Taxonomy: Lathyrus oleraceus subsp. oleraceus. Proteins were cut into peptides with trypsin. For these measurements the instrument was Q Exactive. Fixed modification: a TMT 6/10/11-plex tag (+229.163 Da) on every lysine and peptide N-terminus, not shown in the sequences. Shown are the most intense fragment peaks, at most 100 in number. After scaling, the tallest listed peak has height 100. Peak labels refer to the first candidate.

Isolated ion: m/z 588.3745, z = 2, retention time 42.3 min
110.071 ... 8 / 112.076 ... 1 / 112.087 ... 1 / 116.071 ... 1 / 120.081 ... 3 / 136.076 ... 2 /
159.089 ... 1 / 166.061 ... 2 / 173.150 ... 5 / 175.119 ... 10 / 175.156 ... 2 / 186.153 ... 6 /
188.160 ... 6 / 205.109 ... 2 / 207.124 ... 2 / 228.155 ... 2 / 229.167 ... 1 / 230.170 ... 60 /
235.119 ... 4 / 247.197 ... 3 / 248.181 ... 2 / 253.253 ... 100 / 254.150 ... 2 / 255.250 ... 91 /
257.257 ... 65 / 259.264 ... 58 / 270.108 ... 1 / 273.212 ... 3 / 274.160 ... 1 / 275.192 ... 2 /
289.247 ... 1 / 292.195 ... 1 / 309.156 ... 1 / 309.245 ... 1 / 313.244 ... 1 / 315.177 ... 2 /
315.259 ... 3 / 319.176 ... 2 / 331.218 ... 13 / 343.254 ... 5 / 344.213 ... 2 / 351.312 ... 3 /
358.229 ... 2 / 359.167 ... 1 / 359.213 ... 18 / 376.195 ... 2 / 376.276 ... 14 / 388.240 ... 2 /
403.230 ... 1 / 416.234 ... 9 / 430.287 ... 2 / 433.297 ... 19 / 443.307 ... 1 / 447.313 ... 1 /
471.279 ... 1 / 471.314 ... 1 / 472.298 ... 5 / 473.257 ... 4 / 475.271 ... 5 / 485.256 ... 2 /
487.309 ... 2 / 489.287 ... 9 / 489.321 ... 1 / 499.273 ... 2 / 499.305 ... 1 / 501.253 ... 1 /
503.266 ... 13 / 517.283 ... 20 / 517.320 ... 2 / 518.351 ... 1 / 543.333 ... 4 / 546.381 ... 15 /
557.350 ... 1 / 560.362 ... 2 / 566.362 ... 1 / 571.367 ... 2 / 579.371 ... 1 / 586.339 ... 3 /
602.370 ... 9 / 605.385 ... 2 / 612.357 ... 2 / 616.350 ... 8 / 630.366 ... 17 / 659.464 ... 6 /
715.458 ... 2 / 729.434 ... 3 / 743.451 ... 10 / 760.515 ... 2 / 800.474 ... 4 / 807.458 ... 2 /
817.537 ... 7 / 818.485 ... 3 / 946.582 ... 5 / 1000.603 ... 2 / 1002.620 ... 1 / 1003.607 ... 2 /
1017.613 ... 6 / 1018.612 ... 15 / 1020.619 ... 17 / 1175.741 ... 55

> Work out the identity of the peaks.
376.276 = y1 +K, 433.297 = y2 +G, 546.381 = y3 +L, 659.464 = y4 +I, 760.515 = y5 +T, 817.537 = y6 +G, 359.213 = b1 +E, 416.234 = b2 +G, 517.283 = b3 +T, 630.366 = b4 +I, 743.451 = b5 +L, 800.474 = b6 +G, 499.273 = b3-H2O, 612.357 = b4-H2O, 331.218 = a1, 388.240 = a2, 489.287 = a3, 602.370 = a4, 715.458 = a5, 579.371 = parent-H2O^2+, 1175.741 = parent, 230.170 = intact tag

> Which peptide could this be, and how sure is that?
EGTILGK
Match probability: 99%
Other contenders: -

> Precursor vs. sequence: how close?
Error in ppm: +1.5 (calculated m/z 588.3736).